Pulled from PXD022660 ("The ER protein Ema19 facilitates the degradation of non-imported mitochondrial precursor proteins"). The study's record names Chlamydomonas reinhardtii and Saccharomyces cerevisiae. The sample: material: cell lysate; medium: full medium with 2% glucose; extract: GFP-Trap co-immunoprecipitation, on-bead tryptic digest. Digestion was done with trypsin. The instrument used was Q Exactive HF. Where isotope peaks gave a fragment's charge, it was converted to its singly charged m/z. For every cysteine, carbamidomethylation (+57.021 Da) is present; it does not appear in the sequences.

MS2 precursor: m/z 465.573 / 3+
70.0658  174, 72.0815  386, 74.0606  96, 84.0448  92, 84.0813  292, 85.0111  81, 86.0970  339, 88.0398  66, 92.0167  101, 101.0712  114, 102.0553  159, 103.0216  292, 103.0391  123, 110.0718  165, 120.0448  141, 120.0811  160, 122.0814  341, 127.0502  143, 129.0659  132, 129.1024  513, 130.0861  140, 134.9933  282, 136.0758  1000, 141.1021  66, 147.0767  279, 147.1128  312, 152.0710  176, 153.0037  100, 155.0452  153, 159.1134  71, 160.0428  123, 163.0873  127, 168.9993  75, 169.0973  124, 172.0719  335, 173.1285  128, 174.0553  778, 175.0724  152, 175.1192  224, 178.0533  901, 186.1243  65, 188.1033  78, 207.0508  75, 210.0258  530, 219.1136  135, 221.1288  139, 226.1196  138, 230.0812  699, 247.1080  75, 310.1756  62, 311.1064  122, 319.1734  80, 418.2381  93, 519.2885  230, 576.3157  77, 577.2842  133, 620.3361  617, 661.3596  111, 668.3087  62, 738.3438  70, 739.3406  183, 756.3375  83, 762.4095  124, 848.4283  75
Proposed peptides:
1. GNVNTFTSQNGKK, fairly high
Share of listed intensity explained: 21%; Bond coverage: 4 of 12; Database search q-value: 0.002; Source protein: AP-3 complex subunit beta (APL6, P46682); Residues: 731-743; Species: Saccharomyces cerevisiae; Neutral mass: 1393.697 Da
Annotation:
mz,ion
147.1128,y1 +K
74.0606,y1^2
661.3596,y6
762.4095,y7 +T
172.0719,b2 +GN
129.1024,y1-H2O
130.0861,y1-NH3
155.0452,b2-NH3
72.0815,Imm-V
84.0448,Imm-Q-NH3
84.0813,Imm-K-NH3
101.0712,Imm-Q
120.0811,Imm-F